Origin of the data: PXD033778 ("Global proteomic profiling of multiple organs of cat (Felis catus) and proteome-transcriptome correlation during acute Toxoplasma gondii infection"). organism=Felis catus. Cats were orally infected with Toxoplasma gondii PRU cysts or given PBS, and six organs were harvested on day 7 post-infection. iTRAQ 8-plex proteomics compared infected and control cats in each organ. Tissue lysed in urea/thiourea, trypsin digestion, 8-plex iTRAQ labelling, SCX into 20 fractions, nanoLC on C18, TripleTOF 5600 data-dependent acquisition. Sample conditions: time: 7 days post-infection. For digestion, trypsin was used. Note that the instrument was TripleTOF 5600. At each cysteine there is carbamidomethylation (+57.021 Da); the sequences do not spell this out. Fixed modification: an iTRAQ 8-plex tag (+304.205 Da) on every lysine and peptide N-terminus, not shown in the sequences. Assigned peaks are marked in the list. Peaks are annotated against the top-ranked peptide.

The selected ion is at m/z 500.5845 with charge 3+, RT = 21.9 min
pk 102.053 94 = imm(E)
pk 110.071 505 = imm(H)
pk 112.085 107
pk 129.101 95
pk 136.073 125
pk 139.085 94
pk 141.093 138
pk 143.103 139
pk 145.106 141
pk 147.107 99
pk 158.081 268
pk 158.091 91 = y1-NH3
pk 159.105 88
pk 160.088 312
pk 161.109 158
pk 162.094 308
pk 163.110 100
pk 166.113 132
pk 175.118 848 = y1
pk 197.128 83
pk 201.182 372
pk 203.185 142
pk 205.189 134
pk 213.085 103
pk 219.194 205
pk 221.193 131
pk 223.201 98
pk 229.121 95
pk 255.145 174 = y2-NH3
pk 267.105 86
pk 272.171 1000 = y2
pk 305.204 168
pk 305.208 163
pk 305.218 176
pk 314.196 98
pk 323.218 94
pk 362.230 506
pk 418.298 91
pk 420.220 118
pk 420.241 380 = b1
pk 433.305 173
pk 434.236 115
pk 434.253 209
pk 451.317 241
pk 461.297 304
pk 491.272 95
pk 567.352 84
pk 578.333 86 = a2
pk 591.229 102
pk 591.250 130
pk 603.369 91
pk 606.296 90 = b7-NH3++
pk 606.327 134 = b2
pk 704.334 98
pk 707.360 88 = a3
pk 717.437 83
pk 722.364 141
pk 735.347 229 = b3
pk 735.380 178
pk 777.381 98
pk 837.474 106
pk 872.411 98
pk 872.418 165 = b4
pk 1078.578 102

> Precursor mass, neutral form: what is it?
Taking the proton mass 1.00728 off the m/z and then multiplying by 3 gives 1498.732 Da.

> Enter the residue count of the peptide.
9 residues long.

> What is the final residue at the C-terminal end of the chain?
R, arginine.

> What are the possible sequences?
DWEHIQDPR 99%

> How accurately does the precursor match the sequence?
From the calculated m/z, 500.5897, an error of -10.3 ppm follows.

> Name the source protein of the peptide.
Neuropilin 2 (NRP2, A0ABI7XX19), residues 568 to 576.